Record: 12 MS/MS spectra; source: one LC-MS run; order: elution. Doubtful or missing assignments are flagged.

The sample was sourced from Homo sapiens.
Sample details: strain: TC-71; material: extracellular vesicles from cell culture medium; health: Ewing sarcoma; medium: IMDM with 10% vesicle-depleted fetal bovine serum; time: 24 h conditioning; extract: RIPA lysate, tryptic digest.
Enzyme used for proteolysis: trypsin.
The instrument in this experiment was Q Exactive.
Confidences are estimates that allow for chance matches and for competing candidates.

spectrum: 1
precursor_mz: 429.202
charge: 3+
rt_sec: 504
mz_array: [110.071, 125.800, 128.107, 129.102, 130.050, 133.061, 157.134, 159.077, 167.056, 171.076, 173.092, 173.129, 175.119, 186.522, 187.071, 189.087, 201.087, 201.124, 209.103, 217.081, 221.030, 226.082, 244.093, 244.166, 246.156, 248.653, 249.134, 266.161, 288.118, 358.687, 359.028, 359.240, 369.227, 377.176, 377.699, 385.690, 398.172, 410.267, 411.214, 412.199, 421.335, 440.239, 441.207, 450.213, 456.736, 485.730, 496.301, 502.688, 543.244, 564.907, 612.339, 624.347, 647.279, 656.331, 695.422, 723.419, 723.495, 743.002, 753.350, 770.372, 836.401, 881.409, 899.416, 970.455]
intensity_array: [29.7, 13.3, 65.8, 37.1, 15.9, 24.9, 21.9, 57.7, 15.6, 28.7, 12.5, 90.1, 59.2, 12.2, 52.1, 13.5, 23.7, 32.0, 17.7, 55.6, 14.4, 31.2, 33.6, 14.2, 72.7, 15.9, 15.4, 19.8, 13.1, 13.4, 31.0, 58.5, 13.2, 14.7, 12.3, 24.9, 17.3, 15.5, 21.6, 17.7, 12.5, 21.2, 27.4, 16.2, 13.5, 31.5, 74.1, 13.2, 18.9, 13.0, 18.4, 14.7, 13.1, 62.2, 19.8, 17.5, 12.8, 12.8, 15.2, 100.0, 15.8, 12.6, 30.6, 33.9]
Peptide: VTDAENC(cam)HLAR
Assignment confidence: 0.99
Peak labels:
- y1, 175.119
- y2, 246.156
- y3, 359.240
- y4, 496.301
- y4^2, 248.653
- y5, 656.331
- y6, 770.372
- y6^2, 385.690
- y7, 899.416
- y7^2, 450.213
- y8, 970.455
- y8^2, 485.730
- y9^2, 543.244
- b2, 201.124
- y6-NH3, 753.350
- y6-NH3^2, 377.176
- y7-H2O, 881.409
- y7-H2O^2, 441.207
- a2, 173.129
- int DA-CO, 159.077
- int AE-CO, 173.092
- int DA, 187.071
- int TD-CO, 189.087
- int AE, 201.087
- int TD, 217.081
- int EN-H2O, 226.082
- int EN, 244.093
- int TDA, 288.118
- imm. H, 110.071

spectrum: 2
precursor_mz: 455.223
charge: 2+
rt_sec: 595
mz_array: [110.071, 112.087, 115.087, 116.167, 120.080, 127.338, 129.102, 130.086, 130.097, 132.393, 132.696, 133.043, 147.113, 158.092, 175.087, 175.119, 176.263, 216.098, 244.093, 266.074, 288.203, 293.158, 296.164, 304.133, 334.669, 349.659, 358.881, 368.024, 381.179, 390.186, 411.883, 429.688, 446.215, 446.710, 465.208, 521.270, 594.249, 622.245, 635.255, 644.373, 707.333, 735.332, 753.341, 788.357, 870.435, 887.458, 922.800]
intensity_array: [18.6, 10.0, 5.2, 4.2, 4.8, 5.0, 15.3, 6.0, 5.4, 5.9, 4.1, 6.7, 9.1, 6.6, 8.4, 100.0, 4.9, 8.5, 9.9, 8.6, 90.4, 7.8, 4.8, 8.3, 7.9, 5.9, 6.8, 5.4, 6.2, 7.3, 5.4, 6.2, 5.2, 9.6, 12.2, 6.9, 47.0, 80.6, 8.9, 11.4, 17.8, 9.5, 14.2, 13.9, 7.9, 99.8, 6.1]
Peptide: NEQVEIR + a sodium ion in place of a proton (+21.982 Da) (site open)
Assignment confidence: 0.75
Could also be: something unlisted (0.25)
Peak labels:
- y1, 175.119
- y2, 288.203
- y5, 644.373
- b2, 266.074
- b5, 622.245
- b6, 735.332
- y1-NH3, 158.092
- a5, 594.249
- a6, 707.333
- prec-H2O^2, 446.215
- prec-NH3^2, 446.710
- imm. R-NH3, 112.087

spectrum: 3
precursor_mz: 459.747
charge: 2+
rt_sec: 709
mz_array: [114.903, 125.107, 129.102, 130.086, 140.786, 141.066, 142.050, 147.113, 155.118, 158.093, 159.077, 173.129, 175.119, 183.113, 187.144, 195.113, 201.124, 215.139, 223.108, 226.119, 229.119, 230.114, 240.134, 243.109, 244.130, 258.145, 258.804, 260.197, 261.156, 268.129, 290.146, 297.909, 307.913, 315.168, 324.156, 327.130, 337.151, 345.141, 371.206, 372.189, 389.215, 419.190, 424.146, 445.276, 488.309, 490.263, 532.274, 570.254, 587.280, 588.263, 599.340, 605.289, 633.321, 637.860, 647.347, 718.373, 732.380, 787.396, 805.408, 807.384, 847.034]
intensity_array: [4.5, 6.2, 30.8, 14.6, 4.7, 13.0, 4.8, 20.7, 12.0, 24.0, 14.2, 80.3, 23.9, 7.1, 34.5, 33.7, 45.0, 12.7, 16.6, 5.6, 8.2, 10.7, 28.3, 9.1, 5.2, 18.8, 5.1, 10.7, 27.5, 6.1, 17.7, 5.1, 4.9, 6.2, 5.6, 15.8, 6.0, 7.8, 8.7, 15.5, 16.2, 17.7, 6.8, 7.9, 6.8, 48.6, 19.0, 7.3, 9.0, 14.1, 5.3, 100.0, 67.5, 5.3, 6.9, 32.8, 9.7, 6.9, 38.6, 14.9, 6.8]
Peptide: LSIN(deam)TQNK
Assignment confidence: 0.99
Peak labels:
- y1, 147.113
- y2, 261.156
- y3, 389.215
- y4, 490.263
- y5, 605.289
- y6, 718.373
- y7, 805.408
- b2, 201.124
- y1-H2O, 129.102
- y1-NH3, 130.086
- y2-NH3, 244.130
- y3-H2O, 371.206
- y3-NH3, 372.189
- y5-H2O, 587.280
- y5-NH3, 588.263
- y7-H2O, 787.396
- b2-H2O, 183.113
- a2, 173.129
- int IN(deam), 229.119
- int TQ, 230.114
- int QN, 243.109
- int N(deam)TQ-H2O, 327.130
- int N(deam)TQ, 345.141

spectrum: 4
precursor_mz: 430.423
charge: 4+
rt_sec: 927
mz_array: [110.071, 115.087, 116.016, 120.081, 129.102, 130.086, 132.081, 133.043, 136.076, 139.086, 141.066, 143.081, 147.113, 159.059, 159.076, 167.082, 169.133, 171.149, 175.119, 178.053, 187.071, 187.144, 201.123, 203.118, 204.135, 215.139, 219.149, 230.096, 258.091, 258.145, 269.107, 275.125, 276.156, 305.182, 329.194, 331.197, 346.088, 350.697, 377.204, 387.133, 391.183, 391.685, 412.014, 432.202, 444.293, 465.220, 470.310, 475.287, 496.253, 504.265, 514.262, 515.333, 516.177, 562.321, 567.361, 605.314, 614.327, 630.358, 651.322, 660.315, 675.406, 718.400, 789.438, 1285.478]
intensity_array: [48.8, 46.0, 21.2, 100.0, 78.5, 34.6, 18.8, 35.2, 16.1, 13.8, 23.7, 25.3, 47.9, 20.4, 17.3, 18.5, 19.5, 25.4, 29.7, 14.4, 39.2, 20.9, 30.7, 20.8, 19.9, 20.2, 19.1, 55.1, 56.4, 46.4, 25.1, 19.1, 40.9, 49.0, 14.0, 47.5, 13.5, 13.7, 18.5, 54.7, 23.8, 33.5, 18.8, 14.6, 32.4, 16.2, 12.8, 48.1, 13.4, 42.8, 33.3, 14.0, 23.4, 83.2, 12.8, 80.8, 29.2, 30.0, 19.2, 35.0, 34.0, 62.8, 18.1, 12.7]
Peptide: (+26)-C(cam)AEENC(cam)FMHHTEK
Assignment confidence: 0.90
Peak labels:
- y1, 147.113
- y2, 276.156
- y3, 377.204
- y4, 514.262
- y5, 651.322
- y6^2, 391.685
- y7^2, 465.220
- b2, 258.091
- b3, 387.133
- b4, 516.177
- y1-H2O, 129.102
- y1-NH3, 130.086
- y2-H2O, 258.145
- y4-H2O, 496.253
- a1, 159.059
- a2, 230.096
- imm. H, 110.071
- imm. F, 120.081
- imm. C(cam), 133.043

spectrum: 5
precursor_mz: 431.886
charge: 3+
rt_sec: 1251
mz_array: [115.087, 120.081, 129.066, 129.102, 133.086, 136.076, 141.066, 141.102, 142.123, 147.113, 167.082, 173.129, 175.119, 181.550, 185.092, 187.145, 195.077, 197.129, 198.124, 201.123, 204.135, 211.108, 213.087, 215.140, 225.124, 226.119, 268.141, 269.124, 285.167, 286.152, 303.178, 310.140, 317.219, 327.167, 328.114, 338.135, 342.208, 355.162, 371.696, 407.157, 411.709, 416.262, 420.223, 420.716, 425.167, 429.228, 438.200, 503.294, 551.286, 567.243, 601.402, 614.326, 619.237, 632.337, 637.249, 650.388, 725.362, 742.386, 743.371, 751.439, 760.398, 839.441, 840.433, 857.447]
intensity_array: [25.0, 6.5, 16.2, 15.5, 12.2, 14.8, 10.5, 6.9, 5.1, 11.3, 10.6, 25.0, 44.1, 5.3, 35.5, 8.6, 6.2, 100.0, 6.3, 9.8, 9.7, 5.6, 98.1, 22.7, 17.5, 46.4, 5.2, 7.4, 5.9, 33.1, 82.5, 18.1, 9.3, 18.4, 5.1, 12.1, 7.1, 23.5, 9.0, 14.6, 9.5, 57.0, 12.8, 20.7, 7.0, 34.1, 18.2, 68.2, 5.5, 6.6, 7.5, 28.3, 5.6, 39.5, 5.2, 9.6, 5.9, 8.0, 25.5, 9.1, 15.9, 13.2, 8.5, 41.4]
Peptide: none found

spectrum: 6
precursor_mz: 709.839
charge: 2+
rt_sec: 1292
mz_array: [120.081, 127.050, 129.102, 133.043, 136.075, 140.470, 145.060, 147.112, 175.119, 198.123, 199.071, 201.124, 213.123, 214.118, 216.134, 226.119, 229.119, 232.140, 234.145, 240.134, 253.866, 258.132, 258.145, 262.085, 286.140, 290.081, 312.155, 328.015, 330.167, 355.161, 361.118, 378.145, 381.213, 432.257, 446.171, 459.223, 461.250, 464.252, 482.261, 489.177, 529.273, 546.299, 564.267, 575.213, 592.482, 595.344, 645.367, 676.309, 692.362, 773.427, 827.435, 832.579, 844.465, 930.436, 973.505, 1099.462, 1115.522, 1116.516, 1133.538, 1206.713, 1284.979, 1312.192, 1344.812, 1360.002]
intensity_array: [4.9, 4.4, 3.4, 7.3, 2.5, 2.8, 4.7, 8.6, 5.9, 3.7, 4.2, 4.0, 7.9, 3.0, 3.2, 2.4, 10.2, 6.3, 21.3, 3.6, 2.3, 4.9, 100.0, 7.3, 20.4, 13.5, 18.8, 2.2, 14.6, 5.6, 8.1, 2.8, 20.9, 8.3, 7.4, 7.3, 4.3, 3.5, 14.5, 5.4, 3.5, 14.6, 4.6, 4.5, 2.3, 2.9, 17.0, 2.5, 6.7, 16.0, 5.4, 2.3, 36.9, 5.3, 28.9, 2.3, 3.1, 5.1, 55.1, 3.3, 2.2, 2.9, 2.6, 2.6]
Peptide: (cam)-DIC(cam)EAQVNSLGR
Assignment confidence: 0.35
Could also be: D(cam)IC(cam)EAQVNSLGR (0.35); something unlisted (0.30)
Too few site-determining ions to place the modification firmly.
Peak labels (best match):
- y1, 175.119
- y2, 232.140
- y4, 432.257
- y5, 546.299
- y6, 645.367
- y7, 773.427
- y8, 844.465
- y9, 973.505
- y10, 1133.538
- b2, 286.140
- b3, 446.171
- b4, 575.213
- y5-NH3, 529.273
- y8-NH3, 827.435
- y10-H2O, 1115.522
- y10-NH3, 1116.516
- a1, 145.060
- a2, 258.145
- int SL, 201.124
- int VN, 214.118
- int C(cam)E-CO, 262.085
- int C(cam)E, 290.081
- int C(cam)EA, 361.118
- int C(cam)EAQ, 489.177
- imm. C(cam), 133.043

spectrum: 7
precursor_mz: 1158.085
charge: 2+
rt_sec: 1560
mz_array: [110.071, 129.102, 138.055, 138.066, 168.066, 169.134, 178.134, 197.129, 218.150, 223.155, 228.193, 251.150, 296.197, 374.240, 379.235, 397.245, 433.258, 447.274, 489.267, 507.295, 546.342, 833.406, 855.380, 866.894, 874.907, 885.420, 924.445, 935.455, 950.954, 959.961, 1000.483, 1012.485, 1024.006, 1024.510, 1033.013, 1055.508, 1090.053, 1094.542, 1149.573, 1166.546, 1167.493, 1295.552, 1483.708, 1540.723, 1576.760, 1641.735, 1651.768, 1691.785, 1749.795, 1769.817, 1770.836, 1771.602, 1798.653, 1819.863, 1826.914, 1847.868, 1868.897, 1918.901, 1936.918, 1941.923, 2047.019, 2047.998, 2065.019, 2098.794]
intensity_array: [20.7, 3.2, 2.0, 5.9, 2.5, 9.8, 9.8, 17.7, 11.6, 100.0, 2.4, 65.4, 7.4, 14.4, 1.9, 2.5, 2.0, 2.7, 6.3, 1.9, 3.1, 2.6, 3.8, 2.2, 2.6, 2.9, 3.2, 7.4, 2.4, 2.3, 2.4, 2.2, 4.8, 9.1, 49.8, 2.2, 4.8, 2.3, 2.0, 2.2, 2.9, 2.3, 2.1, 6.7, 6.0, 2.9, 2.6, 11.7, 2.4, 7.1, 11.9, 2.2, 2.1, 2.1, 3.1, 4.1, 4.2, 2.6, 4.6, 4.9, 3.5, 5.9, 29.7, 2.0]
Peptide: HIPVVTQGSNVQSLTQDDGVAK and a sodium ion in place of a proton (+21.982 Da), position not fixed by the fragments
Assignment confidence: 0.40
Could also be: something unlisted (0.60)
Peak labels:
- y2, 218.150
- y4, 374.240
- y5, 489.267
- y8, 855.380
- y10, 1055.508
- y14, 1483.708
- y15, 1540.723
- y17, 1769.817
- y17^2, 885.420
- y18, 1868.897
- y20, 2065.019
- y20^2, 1033.013
- b2, 251.150
- b4, 447.274
- b5, 546.342
- b17, 1826.914
- b18, 1941.923
- y1-H2O, 129.102
- y11-NH3, 1166.546
- y16-NH3, 1651.768
- y20-H2O, 2047.019
- y20-NH3, 2047.998
- y20-H2O^2, 1024.006
- y20-NH3^2, 1024.510
- a2, 223.155
- prec-NH3^2, 1149.573
- int PV-CO, 169.134
- int PV, 197.129
- int PVV, 296.197
- int PVVT, 397.245
- imm. H, 110.071

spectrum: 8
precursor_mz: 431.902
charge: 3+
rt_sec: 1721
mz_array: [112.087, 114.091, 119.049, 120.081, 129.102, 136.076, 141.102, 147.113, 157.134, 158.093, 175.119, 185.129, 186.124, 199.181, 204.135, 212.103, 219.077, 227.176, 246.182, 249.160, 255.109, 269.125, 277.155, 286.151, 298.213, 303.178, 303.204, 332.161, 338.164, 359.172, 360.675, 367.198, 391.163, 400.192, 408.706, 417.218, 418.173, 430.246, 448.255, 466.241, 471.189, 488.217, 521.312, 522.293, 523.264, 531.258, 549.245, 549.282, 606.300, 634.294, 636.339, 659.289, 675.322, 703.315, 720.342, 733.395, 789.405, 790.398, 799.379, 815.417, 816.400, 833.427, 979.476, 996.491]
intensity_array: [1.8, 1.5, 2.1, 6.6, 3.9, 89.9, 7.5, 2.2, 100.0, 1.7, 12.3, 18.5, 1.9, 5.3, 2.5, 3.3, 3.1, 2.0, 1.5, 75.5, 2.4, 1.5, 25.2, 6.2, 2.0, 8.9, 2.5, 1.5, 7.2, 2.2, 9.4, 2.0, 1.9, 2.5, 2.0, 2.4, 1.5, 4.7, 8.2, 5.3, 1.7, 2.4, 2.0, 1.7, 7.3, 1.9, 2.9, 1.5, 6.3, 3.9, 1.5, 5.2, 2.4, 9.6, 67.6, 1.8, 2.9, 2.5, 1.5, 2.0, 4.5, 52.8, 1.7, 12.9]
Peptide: AILYLNT(-h2o)GYQR
Assignment confidence: 0.90
Peak labels:
- y1, 175.119
- y2, 303.178
- y3, 466.241
- y4, 523.264
- y5, 606.300
- y6, 720.342
- y6^2, 360.675
- y7, 833.427
- y7^2, 417.218
- y8, 996.491
- b2, 185.129
- b3, 298.213
- y1-NH3, 158.093
- y2-NH3, 286.151
- y6-NH3, 703.315
- y7-H2O, 815.417
- y7-NH3, 816.400
- y7-NH3^2, 408.706
- a2, 157.134
- int IL-CO, 199.181
- int IL, 227.176
- int LY-CO, 249.160
- int NT(-h2o)G, 255.109
- int LY, 277.155
- int NT(-h2o)GY, 418.173
- imm. R-NH3, 112.087
- imm. Y, 136.076

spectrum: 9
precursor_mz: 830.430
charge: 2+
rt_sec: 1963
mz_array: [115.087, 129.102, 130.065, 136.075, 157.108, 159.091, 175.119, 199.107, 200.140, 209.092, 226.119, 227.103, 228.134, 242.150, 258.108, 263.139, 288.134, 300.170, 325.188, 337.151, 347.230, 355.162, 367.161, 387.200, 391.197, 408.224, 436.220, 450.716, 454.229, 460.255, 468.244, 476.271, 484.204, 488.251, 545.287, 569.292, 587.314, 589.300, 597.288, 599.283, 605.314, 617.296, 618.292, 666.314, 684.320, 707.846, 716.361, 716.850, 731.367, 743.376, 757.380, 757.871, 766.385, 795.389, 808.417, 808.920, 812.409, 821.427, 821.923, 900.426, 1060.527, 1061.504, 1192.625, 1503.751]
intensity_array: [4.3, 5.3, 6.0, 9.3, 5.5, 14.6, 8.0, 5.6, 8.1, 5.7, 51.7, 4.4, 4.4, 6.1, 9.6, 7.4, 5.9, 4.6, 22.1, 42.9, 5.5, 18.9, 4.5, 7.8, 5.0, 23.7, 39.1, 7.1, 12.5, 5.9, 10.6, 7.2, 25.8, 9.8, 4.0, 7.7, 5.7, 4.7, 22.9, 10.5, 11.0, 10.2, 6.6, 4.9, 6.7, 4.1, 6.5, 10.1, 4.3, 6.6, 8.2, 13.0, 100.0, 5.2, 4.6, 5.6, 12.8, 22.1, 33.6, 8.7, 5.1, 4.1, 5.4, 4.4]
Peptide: RTEVLTSLYEEAVK and a sodium ion in place of a proton (+21.982 Da), position not fixed by the fragments
Assignment confidence: 0.75
Could also be: something unlisted (0.25)
Peak labels:
- y4, 468.244
- y5, 597.288
- y13, 1503.751
- b3, 387.200
- b10, 1192.625
- b12^2, 707.846
- b13^2, 757.380
- y1-H2O, 129.102
- y13-H2O^2, 743.376
- prec-H2O^2, 821.427
- prec-NH3^2, 821.923
- imm. Y, 136.075

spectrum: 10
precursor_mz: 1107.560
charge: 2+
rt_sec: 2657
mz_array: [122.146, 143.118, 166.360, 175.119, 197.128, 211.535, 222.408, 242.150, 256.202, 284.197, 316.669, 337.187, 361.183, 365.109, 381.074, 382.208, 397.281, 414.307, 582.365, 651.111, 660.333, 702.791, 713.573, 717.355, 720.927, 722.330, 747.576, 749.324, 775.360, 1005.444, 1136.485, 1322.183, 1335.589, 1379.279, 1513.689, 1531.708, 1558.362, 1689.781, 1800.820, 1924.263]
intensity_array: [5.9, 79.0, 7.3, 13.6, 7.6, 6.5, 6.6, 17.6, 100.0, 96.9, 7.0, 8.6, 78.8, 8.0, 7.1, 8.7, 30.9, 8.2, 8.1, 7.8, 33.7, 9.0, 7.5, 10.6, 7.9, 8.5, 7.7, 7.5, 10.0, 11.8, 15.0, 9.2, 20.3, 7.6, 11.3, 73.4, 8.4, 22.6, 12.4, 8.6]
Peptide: (cam)-ILLQGTPVAQMTEDAIDGER
Assignment confidence: 0.70
Could also be: something unlisted (0.30)
Peak labels:
- y1, 175.119
- y3, 361.183
- y6, 660.333
- y7, 775.360
- y9, 1005.444
- y10, 1136.485
- y12, 1335.589
- y14, 1531.708
- y16, 1689.781
- b2, 284.197
- b3, 397.281
- b5, 582.365
- y14-H2O, 1513.689
- y17-NH3, 1800.820
- a1, 143.118
- a2, 256.202
- int PV, 197.128
- int LQ, 242.150

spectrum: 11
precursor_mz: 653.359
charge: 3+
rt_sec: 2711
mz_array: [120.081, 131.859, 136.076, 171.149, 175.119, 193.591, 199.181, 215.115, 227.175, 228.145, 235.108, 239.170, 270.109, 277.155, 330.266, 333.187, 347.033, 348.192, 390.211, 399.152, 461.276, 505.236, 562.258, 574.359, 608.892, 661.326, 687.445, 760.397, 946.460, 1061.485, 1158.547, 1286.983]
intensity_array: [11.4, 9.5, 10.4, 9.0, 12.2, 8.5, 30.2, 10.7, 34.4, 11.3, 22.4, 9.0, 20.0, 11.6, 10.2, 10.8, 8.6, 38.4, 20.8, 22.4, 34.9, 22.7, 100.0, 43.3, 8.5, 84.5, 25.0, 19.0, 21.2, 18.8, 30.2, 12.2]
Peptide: LLIYAILPDGEVVGD(cam)SAR
Assignment confidence: 0.70
Could also be: something unlisted (0.30)
Peak labels:
- y1, 175.119
- y3, 333.187
- y4, 505.236
- y5, 562.258
- y6, 661.326
- y7, 760.397
- y9, 946.460
- y10, 1061.485
- y11, 1158.547
- b2, 227.175
- b5, 574.359
- b6, 687.445
- y2-H2O, 228.145
- a2, 199.181
- int YA, 235.108
- int PDG, 270.109
- int IY, 277.155
- int IYA, 348.192
- int PDGE, 399.152
- int LIYA, 461.276
- imm. Y, 136.076

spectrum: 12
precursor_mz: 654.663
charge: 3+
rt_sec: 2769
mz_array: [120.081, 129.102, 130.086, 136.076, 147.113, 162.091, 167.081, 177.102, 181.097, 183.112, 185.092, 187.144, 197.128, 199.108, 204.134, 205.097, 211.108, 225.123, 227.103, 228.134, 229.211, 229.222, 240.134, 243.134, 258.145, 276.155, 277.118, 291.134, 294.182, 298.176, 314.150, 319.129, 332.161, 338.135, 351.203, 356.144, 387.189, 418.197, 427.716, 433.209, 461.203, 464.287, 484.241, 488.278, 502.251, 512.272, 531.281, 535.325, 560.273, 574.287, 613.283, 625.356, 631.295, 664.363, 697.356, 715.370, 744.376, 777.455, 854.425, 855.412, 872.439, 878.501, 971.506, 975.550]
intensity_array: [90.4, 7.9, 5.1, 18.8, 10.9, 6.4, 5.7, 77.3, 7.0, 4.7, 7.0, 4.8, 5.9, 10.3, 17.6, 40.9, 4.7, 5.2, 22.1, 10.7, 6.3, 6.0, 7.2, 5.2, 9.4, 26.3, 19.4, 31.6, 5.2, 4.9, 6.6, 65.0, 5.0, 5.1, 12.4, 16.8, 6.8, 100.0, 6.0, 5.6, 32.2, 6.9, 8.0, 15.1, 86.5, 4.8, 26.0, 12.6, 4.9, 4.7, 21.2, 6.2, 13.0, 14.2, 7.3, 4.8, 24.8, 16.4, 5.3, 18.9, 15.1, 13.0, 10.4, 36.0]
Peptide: (+26)-EYVLPSFEVQLEPEEK
Assignment confidence: 0.90
Peak labels:
- y1, 147.113
- y2, 276.155
- y4, 502.251
- y5, 631.295
- y6, 744.376
- y7, 872.439
- y8, 971.506
- b2, 319.129
- b3, 418.197
- b4, 531.281
- b6, 715.370
- y1-H2O, 129.102
- y1-NH3, 130.086
- y2-H2O, 258.145
- y3-H2O, 387.189
- y4-H2O, 484.241
- y5-H2O, 613.283
- y7-H2O, 854.425
- y7-NH3, 855.412
- y7-H2O^2, 427.716
- b6-H2O, 697.356
- a2, 291.134
- int PS-H2O, 167.081
- int PS, 185.092
- int EP-CO, 199.108
- int LE-H2O, 225.123
- int EP, 227.103
- int VQ, 228.134
- int LE, 243.134
- int FE, 277.118
- int LPS, 298.176
- int PSF-H2O, 314.150
- int PSF, 332.161
- int EPE-H2O, 338.135
- int EPE, 356.144
- int PSFE, 461.203
- int PSFEV, 560.273
- imm. F, 120.081
- imm. Y, 136.076